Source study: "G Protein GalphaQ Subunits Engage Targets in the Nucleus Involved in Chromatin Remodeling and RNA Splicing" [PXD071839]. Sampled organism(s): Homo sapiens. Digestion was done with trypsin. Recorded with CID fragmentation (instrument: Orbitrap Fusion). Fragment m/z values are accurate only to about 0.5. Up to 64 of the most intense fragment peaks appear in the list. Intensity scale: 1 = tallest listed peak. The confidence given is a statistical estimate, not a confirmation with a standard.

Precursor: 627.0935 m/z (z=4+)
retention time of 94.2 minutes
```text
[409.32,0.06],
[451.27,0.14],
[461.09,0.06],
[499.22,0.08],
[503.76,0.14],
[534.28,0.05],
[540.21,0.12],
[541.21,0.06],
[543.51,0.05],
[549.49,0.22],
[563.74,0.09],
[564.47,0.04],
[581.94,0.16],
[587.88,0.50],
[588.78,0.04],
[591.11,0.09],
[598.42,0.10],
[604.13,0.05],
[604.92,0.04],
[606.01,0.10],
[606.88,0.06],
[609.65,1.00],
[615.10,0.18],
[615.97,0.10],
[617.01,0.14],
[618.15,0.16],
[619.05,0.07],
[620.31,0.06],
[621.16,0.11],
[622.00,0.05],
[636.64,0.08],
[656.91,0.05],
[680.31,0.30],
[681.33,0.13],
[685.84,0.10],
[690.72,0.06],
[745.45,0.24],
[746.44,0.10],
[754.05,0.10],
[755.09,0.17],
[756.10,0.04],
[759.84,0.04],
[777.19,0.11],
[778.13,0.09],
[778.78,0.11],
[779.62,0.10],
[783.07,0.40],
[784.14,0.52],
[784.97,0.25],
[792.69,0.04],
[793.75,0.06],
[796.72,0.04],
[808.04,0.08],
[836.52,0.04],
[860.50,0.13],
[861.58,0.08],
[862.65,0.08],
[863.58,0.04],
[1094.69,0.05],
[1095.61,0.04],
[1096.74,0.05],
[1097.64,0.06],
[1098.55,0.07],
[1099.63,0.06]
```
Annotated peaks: y_9³⁺ 609.65, b_9³⁺ 587.88, b_3 680.31, y_3 745.45, b_8³⁺ 549.49, b_7²⁺ 755.09, y_1 451.27, b_7³⁺ 503.76, y_4 860.50, b_3 iso1 681.33, y_2 598.42, b_11³⁺ 685.84, y_3 iso1 746.44, y_8³⁺ or y_6²⁺ 563.74, y_4 iso1 861.58, y_5²⁺ 499.22, b_4²⁺ 409.32
Candidates:
#1 [TMTpro]-YPDHMK[TMTpro]QHDFFK[TMTpro]: 0.99
Modifications: a TMTpro tag on the N-terminus, a TMTpro tag on K6 and a TMTpro tag on K12
Molecular formula: C98[13C]21H176N22[15N]6O28S
Precursor error: -0.3 ppm
Explained intensity: 44%
Protein match: Green fluorescent protein (GFP, P42212)
Protein's organism: Aequorea victoria
Observed mass: 2504.345 Da